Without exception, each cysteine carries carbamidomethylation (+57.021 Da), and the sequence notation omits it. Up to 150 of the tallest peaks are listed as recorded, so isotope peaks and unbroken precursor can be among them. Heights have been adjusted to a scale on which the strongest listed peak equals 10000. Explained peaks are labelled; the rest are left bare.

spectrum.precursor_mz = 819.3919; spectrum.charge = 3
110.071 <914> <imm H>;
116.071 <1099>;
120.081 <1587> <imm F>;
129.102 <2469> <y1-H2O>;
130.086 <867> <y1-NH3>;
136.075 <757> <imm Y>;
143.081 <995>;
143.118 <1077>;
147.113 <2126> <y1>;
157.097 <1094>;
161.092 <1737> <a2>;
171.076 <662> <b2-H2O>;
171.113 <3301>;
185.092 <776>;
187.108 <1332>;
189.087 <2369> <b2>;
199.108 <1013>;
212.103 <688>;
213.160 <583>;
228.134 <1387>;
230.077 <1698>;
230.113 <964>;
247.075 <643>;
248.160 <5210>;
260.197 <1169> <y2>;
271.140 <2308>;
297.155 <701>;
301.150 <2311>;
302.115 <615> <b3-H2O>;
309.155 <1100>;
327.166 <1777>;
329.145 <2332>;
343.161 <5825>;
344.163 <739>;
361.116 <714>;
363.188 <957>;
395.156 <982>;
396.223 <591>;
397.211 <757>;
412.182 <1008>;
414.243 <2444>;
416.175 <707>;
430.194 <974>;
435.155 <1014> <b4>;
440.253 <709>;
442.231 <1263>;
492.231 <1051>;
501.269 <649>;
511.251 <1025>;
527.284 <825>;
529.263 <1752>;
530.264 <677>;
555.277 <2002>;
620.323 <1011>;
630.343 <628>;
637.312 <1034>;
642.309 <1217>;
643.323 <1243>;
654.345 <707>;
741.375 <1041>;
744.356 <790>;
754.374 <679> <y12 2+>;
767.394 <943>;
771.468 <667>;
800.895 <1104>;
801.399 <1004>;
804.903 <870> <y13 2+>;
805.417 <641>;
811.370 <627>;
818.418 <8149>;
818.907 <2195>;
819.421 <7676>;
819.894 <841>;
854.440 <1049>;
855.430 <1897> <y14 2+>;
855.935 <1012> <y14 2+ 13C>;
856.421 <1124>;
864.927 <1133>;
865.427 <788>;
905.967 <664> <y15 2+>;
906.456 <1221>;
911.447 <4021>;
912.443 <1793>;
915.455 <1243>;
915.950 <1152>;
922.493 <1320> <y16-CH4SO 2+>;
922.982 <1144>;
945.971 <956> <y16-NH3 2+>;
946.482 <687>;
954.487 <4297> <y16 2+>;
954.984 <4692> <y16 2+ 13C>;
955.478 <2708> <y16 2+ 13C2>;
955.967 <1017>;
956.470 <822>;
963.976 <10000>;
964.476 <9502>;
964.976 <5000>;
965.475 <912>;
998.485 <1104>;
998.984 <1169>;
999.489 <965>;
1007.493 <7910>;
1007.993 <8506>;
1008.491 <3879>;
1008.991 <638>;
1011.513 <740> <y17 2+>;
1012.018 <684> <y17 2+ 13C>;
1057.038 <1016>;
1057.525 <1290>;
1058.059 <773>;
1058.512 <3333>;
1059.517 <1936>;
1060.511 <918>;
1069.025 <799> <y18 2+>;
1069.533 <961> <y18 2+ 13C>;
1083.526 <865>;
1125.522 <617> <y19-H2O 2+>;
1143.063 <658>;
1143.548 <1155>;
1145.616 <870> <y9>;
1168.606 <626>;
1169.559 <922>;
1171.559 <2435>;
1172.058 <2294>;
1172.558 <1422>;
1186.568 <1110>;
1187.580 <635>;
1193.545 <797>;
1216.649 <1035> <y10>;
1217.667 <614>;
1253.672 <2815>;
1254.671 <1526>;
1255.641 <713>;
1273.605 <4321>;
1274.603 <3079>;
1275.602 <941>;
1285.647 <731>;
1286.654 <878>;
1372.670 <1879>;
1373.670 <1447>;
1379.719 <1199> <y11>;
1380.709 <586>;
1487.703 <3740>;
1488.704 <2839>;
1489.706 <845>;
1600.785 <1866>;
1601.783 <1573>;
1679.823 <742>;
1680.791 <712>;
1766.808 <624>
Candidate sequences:
1. STMDNPTTTQYANLM[Oxidation]HNFILK (very high)
PTMs: oxidation on M15; Elemental formula: C106H166N28O35S2; Error: +1.1 ppm; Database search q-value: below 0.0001; Source protein: Dynein light chain roadblock-type 1 (Dynlrb1, P62627); Protein's organism: Mus musculus; Observed mass: 2455.154 Da
Further peaks fit a co-eluting peptide: LGGDVSPTQIDVSQFGSFKEDTK, 3+, precursor 819.07. Ions: b2 171.113; b3 228.134; y2 248.160; b4 343.161; y3 363.188; b5 442.231; y4 492.231; b6 529.263; y5 620.323; y6 767.394; y8 911.447; y9 1058.512; b11 1083.526; y10 1186.568; y11 1273.605; y12 1372.670; y13 1487.703; y14 1600.785; b16 1601.783

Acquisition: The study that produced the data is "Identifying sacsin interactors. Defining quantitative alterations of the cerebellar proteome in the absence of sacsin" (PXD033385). The study's record names Homo sapiens and Mus musculus. Sample conditions: strain: C57BL/6; material: cerebellum; genotype: Sacs knockout; extract: whole tissue lysate (8 M urea); method: Orbitrap Exploris 480. Digest: trypsin. Precursor fragmentation: HCD.